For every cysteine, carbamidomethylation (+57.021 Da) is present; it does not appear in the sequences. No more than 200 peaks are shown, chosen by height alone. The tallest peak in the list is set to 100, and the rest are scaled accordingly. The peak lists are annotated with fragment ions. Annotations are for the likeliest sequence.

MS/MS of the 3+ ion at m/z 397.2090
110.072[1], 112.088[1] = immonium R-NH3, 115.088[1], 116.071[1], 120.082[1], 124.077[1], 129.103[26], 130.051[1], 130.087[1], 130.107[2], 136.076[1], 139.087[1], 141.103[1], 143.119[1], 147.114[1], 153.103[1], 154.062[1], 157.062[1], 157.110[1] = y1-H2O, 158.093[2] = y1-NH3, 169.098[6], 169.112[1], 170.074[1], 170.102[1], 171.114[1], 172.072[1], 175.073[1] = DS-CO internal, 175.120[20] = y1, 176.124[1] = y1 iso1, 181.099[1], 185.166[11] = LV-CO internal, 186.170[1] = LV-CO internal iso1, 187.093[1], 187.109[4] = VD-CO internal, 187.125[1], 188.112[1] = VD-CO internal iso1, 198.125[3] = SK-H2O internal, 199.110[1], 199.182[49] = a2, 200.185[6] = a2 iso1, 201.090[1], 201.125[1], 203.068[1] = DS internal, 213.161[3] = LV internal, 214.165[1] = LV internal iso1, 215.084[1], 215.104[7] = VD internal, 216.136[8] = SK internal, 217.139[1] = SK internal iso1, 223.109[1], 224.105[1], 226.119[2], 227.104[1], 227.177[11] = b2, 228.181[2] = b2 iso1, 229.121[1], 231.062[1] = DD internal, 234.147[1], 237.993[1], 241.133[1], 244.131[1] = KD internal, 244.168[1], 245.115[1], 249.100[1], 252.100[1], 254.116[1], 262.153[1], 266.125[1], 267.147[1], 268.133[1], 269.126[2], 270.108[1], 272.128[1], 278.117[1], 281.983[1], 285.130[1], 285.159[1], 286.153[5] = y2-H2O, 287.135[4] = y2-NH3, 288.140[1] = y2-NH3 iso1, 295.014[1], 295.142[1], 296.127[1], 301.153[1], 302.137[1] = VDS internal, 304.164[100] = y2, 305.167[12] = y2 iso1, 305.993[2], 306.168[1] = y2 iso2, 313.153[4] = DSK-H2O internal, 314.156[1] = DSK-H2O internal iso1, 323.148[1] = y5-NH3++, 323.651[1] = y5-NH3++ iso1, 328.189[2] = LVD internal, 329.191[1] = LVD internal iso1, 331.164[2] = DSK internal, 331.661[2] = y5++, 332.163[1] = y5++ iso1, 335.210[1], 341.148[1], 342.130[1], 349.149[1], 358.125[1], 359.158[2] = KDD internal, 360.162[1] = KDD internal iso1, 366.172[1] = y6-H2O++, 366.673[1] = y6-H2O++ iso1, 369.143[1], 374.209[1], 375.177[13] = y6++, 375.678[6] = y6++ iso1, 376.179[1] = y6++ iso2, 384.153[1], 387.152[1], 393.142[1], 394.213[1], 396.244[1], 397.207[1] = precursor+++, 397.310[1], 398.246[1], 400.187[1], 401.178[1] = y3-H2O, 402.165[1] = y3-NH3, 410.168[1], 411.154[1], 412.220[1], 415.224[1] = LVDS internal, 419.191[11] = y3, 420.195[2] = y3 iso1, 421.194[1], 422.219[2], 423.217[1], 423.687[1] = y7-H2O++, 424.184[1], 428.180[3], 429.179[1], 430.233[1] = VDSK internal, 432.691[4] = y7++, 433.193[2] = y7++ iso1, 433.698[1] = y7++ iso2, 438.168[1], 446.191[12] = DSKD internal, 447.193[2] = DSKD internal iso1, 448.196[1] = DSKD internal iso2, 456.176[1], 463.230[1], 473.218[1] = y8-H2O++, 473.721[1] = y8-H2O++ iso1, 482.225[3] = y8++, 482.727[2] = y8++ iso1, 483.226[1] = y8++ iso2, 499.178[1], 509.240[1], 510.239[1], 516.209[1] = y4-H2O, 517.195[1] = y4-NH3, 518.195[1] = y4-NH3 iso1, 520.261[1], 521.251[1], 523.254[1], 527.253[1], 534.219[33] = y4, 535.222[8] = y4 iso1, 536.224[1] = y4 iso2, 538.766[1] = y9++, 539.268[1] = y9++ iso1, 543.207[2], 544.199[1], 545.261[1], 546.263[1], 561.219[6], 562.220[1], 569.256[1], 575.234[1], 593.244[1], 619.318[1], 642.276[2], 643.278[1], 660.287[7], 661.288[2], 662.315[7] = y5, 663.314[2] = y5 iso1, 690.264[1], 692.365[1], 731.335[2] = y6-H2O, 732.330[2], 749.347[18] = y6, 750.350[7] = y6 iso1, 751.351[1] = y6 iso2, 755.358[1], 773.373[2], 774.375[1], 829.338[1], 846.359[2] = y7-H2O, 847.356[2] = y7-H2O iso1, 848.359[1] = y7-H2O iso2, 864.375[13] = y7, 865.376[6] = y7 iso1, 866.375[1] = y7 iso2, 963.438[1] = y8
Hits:
* LLVDSKDDER - confident, 99%
Modified residues: none; Elemental formula: C49H84N14O20; Monoisotopic mass: 1188.5986 Da; Cleavages seen: 9 of 9; Source protein: Gem-associated protein 2 (GEMIN2, O14893); Position in protein: 246-255; Protein's organism: Homo sapiens; Measured neutral mass: 1188.605 Da; Residues the ladder does not order: none

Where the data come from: The sample material stems from Homo sapiens. The peptides come from proteins digested with trypsin. Peptide fragmentation: HCD.